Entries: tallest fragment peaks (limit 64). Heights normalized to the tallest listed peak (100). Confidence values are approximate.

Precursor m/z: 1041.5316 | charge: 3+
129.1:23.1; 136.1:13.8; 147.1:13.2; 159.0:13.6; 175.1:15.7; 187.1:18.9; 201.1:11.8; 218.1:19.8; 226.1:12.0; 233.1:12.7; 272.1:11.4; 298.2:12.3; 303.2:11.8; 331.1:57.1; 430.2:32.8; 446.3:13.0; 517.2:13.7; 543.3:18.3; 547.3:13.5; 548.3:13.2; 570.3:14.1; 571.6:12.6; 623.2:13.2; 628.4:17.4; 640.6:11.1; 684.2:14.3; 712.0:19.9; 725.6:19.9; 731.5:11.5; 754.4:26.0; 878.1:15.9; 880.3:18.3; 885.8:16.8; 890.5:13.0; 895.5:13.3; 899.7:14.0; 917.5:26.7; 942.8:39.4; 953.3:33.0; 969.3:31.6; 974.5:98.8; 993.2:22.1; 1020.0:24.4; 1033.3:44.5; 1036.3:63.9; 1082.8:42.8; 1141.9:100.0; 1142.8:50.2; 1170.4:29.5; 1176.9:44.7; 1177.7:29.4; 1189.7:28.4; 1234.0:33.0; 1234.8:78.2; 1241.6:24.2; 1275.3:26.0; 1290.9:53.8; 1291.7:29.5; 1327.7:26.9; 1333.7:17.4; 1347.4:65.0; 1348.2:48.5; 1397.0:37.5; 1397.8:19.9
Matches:
- NCIVLIDSTPYRQWYESHYALPLGRK (99%)
Monoisotopic mass: 3121.5808 Da; Mass error: -2.5 ppm; Matched intensity: 44%; Bonds covered: 13 of 25; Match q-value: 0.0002; Protein match: Small ribosomal subunit protein eS8 (Rps8, P62242); Residues: 99-124; Taxon: Mus musculus; Precursor neutral mass: 3121.573 Da; Residues the ladder does not order: N1-C2, S8-T9, P10-E16, S17-H18, A20-L21, P22-G24
Interpreted peaks: y1-18 (129.1), Y immonium (136.1), y1 (147.1), W immonium (159.0), b2 (218.1), y2 (303.2), b3 (331.1), b4 (430.2), b5 (543.3), y5 (570.3), y10^2 (571.6), a6 (628.4), y7 (754.4), y8 (917.5), y24^3 (969.3), b25^3 (993.2), y17^2 (1082.8), y10 (1141.9), y10 iso1 (1142.8), y19^2 (1176.9), y20^2 (1234.0), y21^2 (1290.9), y22^2 (1347.4), y23^2 (1397.0)

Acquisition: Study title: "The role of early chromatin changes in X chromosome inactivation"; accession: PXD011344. The sample comes from Mus musculus. The sample: strain: TX1072 female embryonic stem cell line or derived clone; material: embryonic stem cell nuclear extract; extract: anti-FLAG immunoprecipitation, on-bead digest. Cleavage enzyme: trypsin. Run on Orbitrap Fusion, fragmented with HCD. MS2 resolution: low (0.5 m/z tolerance).